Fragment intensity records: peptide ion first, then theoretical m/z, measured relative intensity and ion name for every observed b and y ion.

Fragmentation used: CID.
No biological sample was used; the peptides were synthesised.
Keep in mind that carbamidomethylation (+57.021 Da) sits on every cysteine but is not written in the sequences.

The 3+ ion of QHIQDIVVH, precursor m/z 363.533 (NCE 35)
[156.077, 40] "y1"
[234.152, 50] "y4++"
[254.137, 110] "b4++"
[255.145, 80] "y2"
[266.125, 10] "b2"
[291.666, 30] "y5++"
[311.651, 110] "b5++"
[354.214, 1000] "y3"
[355.695, 170] "y6++"
[379.209, 30] "b3"
[412.237, 20] "y7++"
[417.727, 10] "b7++"
[467.298, 70] "y4"
[507.267, 20] "b4"
[582.325, 100] "y5"
[622.294, 120] "b5"
[735.378, 10] "b6"

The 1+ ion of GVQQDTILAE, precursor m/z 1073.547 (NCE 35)
[528.241, 50] "b5"
[629.289, 40] "b6"
[742.373, 380] "b7"
[789.399, 30] "y7"
[855.457, 540] "b8"
[917.457, 50] "y8"
[926.494, 1000] "b9"
[1016.526, 10] "y9"

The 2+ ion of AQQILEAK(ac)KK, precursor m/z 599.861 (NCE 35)
[200.103, 160] "b2"
[275.208, 60] "y2"
[328.162, 350] "b3"
[441.246, 190] "b4"
[445.313, 130] "y3"
[500.314, 450] "y8++"
[516.350, 360] "y4"
[526.809, 70] "b9++"
[554.330, 90] "b5"
[564.343, 100] "y9++"
[645.393, 480] "y5"
[683.372, 90] "b6"
[754.409, 60] "b7"
[758.477, 1000] "y6"
[871.561, 610] "y7"
[924.515, 130] "b8"
[999.620, 570] "y8"
[1052.610, 40] "b9"

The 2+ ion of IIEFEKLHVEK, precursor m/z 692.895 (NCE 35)
[227.175, 140] "b2"
[276.155, 110] "y2"
[356.218, 110] "b3"
[375.224, 180] "y3"
[377.235, 10] "y6++"
[441.756, 20] "y7++"
[503.286, 60] "b4"
[505.787, 60] "b8++"
[512.283, 340] "y4"
[515.290, 230] "y8++"
[555.321, 80] "b9++"
[579.811, 1000] "y9++"
[619.843, 250] "b10++"
[625.367, 280] "y5"
[632.329, 140] "b5"
[636.353, 460] "y10++"
[753.462, 320] "y6"
[760.424, 70] "b6"
[873.508, 260] "b7"
[882.504, 250] "y7"
[1010.567, 250] "b8"
[1029.573, 460] "y8"
[1109.635, 350] "b9"
[1158.615, 500] "y9"
[1238.678, 210] "b10"